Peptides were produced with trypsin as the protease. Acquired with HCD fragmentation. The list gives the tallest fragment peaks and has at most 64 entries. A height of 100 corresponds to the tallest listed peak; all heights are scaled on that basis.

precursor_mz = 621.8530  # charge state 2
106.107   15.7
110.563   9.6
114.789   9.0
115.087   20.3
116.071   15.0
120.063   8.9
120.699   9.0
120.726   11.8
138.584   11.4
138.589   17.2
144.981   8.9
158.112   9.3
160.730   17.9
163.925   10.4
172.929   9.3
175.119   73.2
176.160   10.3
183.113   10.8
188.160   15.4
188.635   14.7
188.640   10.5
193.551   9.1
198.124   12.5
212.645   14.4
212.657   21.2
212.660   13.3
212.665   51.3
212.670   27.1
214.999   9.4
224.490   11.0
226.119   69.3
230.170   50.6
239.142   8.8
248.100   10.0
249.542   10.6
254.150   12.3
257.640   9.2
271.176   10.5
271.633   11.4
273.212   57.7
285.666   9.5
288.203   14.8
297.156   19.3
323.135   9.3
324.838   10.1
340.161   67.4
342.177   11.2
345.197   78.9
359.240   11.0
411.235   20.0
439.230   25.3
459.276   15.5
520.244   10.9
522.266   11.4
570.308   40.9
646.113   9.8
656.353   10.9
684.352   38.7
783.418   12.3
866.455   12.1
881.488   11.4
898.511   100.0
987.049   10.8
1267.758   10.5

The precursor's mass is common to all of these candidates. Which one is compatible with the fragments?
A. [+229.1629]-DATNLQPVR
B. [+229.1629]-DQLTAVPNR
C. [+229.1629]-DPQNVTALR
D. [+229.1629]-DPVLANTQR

C

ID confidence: 99%
Peak labels:
175.119 y1
288.203 y2
359.240 y3
898.511 y8
345.197 b1
570.308 b3
684.352 b4
783.418 b5
271.176 y2-NH3
881.488 y8-NH3
866.455 b6-H2O
656.353 a4
340.161 PQN internal
342.177 QNV internal
439.230 PQNV internal
230.170 tag ion